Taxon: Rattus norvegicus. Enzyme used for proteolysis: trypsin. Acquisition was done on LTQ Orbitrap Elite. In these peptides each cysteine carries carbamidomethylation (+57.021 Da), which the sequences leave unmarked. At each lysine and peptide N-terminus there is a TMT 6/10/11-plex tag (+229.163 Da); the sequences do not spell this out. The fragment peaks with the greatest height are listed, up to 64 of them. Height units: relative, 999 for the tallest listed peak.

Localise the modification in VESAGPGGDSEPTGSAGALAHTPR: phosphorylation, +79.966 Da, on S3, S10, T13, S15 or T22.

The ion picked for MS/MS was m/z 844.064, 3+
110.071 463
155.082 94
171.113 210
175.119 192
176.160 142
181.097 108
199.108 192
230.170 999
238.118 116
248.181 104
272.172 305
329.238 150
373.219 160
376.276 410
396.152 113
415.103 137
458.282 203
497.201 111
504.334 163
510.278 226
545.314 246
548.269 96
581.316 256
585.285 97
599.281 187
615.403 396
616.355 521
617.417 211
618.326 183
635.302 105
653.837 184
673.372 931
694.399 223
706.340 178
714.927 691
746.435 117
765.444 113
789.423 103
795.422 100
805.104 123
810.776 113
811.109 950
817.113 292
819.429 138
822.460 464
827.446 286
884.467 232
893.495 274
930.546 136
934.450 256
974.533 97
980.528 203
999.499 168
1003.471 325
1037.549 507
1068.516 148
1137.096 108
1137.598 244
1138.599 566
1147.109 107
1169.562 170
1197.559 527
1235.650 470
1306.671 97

S10 fits y13^2 at 618.326, y12 at 1138.599 and y13 at 1235.650; the alternative, T13, fails to. Ion evidence (y11 at 1037.549, y12 at 1138.599 and y13 at 1235.650) fits S10, not S15. The ions b4 at 616.355, b5 at 673.372 and b7 at 827.446 fit S10 and not S3. Site: S10. Peptide: VESAGPGGDS[Phospho]EPTGSAGALAHTPR.

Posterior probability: 0.99
Ions assigned:
tag ion 230.170
b5 673.372
y12 1138.599
b11-H3PO4 1197.559
b4 616.355
y11 1037.549
y13 1235.650
y8 822.460
H immonium 110.071
y2 272.172
b7 827.446
y9 893.495
y5 581.316
b3 545.314
b8 884.467
y4 510.278
y6 694.399
int. PT-CO 171.113
y10 980.528
b2 458.282
int. PT 199.108
y1 175.119
y13^2 618.326
b9 999.499
y3 373.219
b1 329.238
b10-H3PO4 1068.516
y7 765.444
int. PT-H2O 181.097
int. GP 155.082